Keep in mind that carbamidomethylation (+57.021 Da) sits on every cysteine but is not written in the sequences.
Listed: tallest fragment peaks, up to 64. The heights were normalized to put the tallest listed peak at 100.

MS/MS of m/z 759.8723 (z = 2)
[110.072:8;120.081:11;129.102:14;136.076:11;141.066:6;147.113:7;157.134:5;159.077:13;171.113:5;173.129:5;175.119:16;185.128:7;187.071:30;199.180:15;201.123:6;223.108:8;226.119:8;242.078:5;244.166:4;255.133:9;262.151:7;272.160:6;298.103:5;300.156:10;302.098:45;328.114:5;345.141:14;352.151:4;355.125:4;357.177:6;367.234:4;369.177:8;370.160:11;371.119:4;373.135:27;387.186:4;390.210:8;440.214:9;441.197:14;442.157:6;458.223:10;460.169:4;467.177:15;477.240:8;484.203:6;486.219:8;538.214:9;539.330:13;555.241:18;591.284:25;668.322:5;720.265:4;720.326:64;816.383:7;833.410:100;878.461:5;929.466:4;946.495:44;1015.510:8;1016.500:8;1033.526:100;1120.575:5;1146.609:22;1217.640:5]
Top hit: GEDALSILENSQSR (secure)
Modifications: none
Chemical formula: C61H103N19O26
Monoisotopic mass: 1517.7322 Da
Precursor mass error: -1.4 ppm
Matched intensity: 73%
Backbone bonds with an ion: 12 of 13
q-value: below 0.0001
Protein match: CDK5 regulatory subunit associated protein 3 (cdk5rap3, A0A8C4IG65)
Location: 334-347
Residues whose order the peaks leave open: G1-E2
Identified fragments: internal AL-CO 157.134; a2+ 159.077; internal LS-CO 173.129; y1+ 175.119; internal AL 185.128; b2+ 187.071; internal LS 201.123; y2+ 262.151; internal ALS 272.160; internal DAL 300.156; b3+ 302.098; a4+ 345.141; b4-H2O+ 355.125; internal LEN 357.177; b4+ 373.135; internal DALS 387.186; y3+ 390.210; a5+ 458.223; y4+ 477.240; b5+ 486.219; b6-H2O+ 555.241; y5+ 591.284; b7-H2O+ 668.322; y6+ 720.326; y7-NH3+ 816.383; y7+ 833.410; y8-NH3+ 929.466; y8+ 946.495; y9-H2O+ 1015.510; y9-NH3+ 1016.500; y9+ 1033.526; y10+ 1146.609; y11+ 1217.640

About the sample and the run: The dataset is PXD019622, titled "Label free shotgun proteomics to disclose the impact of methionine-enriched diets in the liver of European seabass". Organism: Dicentrarchus labrax. The digest was prepared with trypsin. Data acquired on Q Exactive.